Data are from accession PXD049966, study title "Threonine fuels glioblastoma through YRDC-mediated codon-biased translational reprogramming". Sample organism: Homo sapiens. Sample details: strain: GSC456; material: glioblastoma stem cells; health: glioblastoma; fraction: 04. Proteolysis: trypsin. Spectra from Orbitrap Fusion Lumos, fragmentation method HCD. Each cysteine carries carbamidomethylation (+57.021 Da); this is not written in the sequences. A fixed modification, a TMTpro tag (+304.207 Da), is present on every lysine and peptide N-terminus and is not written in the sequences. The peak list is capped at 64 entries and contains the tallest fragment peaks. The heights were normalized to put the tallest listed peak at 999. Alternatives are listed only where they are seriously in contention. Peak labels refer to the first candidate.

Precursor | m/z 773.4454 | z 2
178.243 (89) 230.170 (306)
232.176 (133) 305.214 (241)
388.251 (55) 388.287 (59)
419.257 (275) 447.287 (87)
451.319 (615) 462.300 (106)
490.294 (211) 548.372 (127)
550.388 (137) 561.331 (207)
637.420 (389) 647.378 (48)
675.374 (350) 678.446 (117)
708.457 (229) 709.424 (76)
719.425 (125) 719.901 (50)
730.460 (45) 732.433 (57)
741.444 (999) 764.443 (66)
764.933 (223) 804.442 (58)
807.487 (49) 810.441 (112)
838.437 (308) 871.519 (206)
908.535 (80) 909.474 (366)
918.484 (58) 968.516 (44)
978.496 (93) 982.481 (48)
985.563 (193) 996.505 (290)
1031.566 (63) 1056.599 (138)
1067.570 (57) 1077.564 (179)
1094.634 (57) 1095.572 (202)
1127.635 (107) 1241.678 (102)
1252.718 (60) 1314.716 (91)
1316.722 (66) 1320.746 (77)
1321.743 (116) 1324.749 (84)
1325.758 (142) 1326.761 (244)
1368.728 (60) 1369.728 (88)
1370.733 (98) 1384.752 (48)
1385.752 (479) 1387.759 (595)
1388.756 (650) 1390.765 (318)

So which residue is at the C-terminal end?
Lysine, K.

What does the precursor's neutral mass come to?
1544.876 Da, calculated as (m/z − 1.00728) × 2.

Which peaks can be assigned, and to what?
y1 +K = 451.319, y2 +V = 550.388, y3 +S = 637.420, y4 +A = 708.457, y5 +Y = 871.519, y6 +N = 985.563, y7 +A = 1056.599, y8 +A = 1127.635, b1 +N = 419.257, b2 +A = 490.294, b3 +A = 561.331, b4 +N = 675.374, b5 +Y = 838.437, b6 +A = 909.474, b7 +S = 996.505, b8 +V = 1095.572, b7-H2O = 978.496, b8-H2O = 1077.564, a2 = 462.300, a4 = 647.378, a5 = 810.441, a7 = 968.516, p-H2O^2+ = 764.443, p-NH3^2+ = 764.933, whole tag = 305.214

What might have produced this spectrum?
NAANYASVK
Probability correct: 99%

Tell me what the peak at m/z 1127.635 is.
The ion y8 accounts for m/z 1127.635: the last 8 residues (AANYASVK), charge 1+.

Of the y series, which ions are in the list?
y1, y2, y3, y4, y5, y6, y7 and y8.